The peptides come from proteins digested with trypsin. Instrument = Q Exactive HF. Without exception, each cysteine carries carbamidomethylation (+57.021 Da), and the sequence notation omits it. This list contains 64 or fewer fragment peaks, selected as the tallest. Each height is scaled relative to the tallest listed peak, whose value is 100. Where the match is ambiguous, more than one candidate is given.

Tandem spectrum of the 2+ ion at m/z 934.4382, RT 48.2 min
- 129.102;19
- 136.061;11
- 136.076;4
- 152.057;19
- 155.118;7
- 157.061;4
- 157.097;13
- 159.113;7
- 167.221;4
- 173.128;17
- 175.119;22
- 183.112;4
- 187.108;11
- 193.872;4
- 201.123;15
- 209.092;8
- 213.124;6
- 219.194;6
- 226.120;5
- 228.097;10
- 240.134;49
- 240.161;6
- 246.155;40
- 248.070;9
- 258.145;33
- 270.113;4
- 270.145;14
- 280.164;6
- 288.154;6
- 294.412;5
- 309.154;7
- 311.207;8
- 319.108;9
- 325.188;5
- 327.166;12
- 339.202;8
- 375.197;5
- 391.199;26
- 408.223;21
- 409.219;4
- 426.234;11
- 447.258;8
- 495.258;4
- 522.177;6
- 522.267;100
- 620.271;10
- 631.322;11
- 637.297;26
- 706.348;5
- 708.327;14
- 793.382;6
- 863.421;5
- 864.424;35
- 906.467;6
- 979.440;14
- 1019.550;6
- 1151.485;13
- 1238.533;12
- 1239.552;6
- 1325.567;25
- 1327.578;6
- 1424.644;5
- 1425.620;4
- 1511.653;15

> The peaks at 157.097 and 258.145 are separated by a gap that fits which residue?
A gap of 101.048 fits threonine (T), residue mass 101.048.

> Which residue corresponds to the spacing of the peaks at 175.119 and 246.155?
The residue matching the gap of 71.036 is alanine (A), residue mass 71.037.

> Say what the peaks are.
175.119	y_1
246.155	y_2
375.197	y_3
522.267	y_4
637.297	y_5
708.327	y_6
864.424	y_8
979.440	y_9
1151.485	y_11
1238.533	y_12
1325.567	y_13
1424.644	y_14
1511.653	y_15
157.097	b_2
258.145	b_3
620.271	y_5-NH3
240.134	b_3-H2O
339.202	b_4-H2O
426.234	b_5-H2O
129.102	a_2
159.113	int(VS-CO)
173.128	int(VT-CO)
183.112	int(VT-H2O)
187.108	int(VS)
201.123	int(VT)
270.145	int(TVS-H2O)
288.154	int(TVS)

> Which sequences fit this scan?
GVTVSVSSGDDGVAN(+0.98)FEAR (confidence 99%)

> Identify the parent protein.
Tripeptidyl peptidase I (PROFUN_10741, A0A2P6N7X9, Planoprotostelium fungivorum), residues 343 to 361.

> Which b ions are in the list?
b2 and b3.